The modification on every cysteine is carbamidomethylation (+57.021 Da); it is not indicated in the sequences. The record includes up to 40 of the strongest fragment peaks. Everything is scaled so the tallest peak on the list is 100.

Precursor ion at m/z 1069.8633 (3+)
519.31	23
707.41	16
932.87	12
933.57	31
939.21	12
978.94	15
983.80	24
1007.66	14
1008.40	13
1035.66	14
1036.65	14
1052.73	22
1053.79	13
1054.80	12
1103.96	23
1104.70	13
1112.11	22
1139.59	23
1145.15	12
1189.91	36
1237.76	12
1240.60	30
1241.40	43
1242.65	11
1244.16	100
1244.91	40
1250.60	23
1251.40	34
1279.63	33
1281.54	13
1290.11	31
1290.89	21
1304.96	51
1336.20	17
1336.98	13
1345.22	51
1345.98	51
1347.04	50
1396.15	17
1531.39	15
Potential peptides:
- GMDIVIVTTANTDEEARELLTQ[+0.9840]VGMPFQK [65%]
- GMDIVIVTTAN[+0.9840]TDEEARELLTQVGMPFQK [10%]
- other [25%]
Marked peaks (first sequence): y4+ (519.31), y6+ (707.41), y9+ (1036.65), y16++ (939.21), y19++ (1103.96), y20++ (1139.59), y21++ (1189.91), y22++ (1240.60), y23++ (1290.11), y25++ (1396.15), b23++ (1251.40), b24++ (1279.63), b25++ (1345.22), b28++ (1531.39), b25-H2O++ (1336.20)

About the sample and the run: Source species: Bacillus subtilis subsp. subtilis str. 168. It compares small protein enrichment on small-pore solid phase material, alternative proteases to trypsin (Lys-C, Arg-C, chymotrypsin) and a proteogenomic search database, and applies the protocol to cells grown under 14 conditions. Sample conditions: strain: 168 trp+; material: cells (intracellular proteins); extract: Arg-C digest; method: LTQ Orbitrap Elite, CID. Enzymatic digestion was performed using trypsin. Precursors were fragmented using CID. Fragment m/z values are accurate only to about 0.5.